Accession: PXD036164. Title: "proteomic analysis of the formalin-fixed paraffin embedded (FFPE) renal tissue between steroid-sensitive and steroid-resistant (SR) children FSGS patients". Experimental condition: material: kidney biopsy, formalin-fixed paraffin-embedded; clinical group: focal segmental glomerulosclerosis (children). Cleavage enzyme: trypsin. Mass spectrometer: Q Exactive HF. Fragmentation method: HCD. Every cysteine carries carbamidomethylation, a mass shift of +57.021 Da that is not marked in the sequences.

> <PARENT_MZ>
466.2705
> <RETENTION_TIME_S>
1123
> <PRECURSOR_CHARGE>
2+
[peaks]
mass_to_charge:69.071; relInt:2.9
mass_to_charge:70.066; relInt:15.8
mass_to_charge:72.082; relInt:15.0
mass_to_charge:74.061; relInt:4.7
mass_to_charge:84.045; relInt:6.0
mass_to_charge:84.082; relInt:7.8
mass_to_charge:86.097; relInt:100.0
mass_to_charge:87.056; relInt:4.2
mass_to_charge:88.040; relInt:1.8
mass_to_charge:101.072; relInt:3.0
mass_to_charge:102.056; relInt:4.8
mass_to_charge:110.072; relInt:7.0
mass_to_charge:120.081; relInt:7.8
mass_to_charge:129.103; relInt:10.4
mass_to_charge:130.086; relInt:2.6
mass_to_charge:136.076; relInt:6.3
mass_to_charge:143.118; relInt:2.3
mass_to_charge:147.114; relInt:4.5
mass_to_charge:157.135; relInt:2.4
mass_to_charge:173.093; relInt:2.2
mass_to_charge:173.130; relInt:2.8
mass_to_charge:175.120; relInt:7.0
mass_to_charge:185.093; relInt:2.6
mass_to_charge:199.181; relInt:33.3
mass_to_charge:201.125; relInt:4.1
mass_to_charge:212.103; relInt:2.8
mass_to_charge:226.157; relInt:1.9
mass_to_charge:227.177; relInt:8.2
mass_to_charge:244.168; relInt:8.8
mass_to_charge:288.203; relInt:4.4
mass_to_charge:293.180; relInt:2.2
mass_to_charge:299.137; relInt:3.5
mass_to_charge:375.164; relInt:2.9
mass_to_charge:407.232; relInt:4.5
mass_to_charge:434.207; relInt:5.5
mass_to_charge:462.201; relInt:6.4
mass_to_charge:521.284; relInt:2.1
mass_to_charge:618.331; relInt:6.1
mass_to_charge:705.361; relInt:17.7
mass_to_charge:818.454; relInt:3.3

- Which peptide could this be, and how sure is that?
  IISPNYPK, 0.99

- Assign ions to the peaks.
  m/z 147.114: y1 +K
m/z 244.168: y2 +P
m/z 407.232: y3 +Y
m/z 618.331: y5 +PN
m/z 705.361: y6 +S
m/z 818.454: y7 +I
m/z 227.177: b2 +II
m/z 129.103: y1-18
m/z 130.086: y1-17
m/z 226.157: y2-18
m/z 199.181: a2
m/z 173.130: internal IS-28
m/z 185.093: internal SP
m/z 201.125: internal IS
m/z 212.103: internal PN
m/z 299.137: internal SPN
m/z 462.201: internal SPNY
m/z 70.066: imm(P)
m/z 84.082: imm(K-17)
m/z 86.097: imm(L/I)
m/z 87.056: imm(N)
m/z 136.076: imm(Y)

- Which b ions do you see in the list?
  b2.

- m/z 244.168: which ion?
  The ion at m/z 244.168 is y2, corresponding to the last 2 residues (PK), charge 1+.